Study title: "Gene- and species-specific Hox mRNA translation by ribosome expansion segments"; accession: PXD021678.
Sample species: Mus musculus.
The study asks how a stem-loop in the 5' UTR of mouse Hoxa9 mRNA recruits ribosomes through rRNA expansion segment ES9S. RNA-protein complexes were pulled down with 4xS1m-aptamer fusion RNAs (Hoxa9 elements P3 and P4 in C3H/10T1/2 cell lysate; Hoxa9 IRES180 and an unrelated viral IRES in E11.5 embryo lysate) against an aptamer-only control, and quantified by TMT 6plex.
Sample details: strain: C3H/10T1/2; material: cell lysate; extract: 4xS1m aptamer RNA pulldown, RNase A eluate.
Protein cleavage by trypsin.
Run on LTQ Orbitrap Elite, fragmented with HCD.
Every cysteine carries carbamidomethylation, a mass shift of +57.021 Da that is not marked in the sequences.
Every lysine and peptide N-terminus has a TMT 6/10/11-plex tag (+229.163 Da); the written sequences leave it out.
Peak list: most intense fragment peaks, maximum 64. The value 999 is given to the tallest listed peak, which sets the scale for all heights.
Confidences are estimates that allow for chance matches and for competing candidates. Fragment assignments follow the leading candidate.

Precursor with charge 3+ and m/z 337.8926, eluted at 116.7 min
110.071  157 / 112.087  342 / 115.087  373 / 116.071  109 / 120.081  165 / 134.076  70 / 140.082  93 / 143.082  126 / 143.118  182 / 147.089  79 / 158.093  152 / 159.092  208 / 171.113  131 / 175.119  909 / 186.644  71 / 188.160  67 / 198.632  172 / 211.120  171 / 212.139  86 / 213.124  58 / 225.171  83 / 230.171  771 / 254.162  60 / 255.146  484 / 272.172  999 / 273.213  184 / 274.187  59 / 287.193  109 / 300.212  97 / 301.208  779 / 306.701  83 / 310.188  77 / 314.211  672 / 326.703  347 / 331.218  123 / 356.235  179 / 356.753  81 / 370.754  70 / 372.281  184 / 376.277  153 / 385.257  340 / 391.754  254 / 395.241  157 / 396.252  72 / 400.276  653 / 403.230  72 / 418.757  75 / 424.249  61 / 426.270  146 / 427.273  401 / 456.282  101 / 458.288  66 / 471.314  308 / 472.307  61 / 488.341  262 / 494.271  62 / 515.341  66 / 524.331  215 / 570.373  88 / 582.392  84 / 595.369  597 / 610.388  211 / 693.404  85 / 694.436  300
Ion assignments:
175.119 → y1
272.172 → y2
385.257 → y3
306.701 → y5++
356.235 → y6++
301.208 → b1
400.276 → b2
471.314 → b3
314.211 → b4++
370.754 → b5++
158.093 → y1-NH3
254.162 → y2-H2O
255.146 → y2-NH3
524.331 → y4-NH3
595.369 → y5-NH3
694.436 → y6-NH3
610.388 → b4-NH3
273.213 → a1
372.281 → a2
143.118 → int. VA-CO
171.113 → int. VA
112.087 → immonium R-NH3
230.171 → whole tag
Proposed peptides:
1. AVARIPR (confidence 0.99)
Modifications: only the fixed ones | Elemental formula: C42[13C]4H83N14[15N]O10 | Calculated mass: 1010.6552 Da | Bonds covered: 6 of 6 | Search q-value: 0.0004 | Species: Mus musculus | Precursor neutral mass: 1010.656 Da | Order not fixed by the main ion series: none